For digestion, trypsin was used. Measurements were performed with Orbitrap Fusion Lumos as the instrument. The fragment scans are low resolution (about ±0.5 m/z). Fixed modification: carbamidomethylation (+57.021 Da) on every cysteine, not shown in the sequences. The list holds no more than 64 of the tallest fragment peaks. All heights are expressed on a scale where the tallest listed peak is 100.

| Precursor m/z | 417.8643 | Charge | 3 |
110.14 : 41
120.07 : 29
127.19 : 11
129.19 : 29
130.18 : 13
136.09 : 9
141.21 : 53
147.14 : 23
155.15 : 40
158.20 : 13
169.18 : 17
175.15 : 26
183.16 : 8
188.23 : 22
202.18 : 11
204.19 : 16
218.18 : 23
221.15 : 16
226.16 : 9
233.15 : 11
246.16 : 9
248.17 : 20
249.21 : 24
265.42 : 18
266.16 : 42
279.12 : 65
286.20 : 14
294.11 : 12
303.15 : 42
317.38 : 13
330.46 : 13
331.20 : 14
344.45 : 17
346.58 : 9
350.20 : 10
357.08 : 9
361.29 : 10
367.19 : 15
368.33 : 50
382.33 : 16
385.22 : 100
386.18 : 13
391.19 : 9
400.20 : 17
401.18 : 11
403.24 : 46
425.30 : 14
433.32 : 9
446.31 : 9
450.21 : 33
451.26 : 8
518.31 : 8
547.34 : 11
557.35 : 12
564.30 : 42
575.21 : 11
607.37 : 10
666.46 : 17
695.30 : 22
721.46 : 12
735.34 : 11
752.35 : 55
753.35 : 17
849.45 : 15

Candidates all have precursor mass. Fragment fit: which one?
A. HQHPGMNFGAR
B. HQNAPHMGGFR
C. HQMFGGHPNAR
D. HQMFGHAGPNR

It is A, HQHPGMNFGAR.

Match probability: 0.99
Ion assignments:
H immonium: 110.14
F immonium: 120.07
y1: 175.15
b3²⁺: 202.18
y2: 246.16
b2: 266.16
b5²⁺: 279.12
y3-NH3: 286.20
y3: 303.15
b3-H2O: 385.22
b3: 403.24
y8²⁺: 425.30
y4: 450.21
y4 isotope: 451.26
b5: 557.35
y5: 564.30
y6: 695.30
y7: 752.35
y7 isotope: 753.35
y8: 849.45